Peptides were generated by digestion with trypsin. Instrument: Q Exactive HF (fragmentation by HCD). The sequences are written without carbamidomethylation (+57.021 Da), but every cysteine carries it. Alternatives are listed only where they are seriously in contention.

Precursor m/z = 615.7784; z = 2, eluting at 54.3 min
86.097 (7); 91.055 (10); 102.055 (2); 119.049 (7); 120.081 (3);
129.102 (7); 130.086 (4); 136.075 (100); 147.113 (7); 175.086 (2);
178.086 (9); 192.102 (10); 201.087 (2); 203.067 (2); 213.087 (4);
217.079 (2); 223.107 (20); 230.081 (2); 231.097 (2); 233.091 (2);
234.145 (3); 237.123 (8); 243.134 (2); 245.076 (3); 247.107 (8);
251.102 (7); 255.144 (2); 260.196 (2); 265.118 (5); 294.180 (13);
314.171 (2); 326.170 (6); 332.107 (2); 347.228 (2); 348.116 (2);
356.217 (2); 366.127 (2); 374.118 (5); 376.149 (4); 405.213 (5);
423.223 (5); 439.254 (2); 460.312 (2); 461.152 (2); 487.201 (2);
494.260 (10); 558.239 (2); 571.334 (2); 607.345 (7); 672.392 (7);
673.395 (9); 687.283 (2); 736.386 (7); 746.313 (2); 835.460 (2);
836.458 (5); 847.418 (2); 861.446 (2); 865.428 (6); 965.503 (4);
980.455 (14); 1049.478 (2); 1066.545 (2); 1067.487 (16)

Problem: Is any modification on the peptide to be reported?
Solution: No, none to report.

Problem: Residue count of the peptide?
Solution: 10 residues long.

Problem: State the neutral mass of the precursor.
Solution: The m/z less the proton mass (1.00728), all multiplied by 2, is 1229.542 Da.

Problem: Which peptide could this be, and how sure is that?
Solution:
1. YSDEELAEFK: firm, 99%

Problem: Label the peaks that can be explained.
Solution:
imm L/I: 86.097
imm E: 102.055
imm F: 120.081
y1-H2O: 129.102
y1-NH3: 130.086
imm Y: 136.075
y1: 147.113
int AE: 201.087
int SD: 203.067
a2: 223.107
b2-H2O: 233.091
int EL: 243.134
int DE: 245.076
b2: 251.102
y2: 294.180
int ELA: 314.171
int SDE: 332.107
b3-H2O: 348.116
b3: 366.127
int DEE: 374.118
y3-H2O: 405.213
y3: 423.223
int SDEE: 461.152
int DEEL: 487.201
y4: 494.260
y5: 607.345
y6: 736.386
y7-H2O: 847.418
y7: 865.428
y8: 980.455
y9-H2O: 1049.478
y9: 1067.487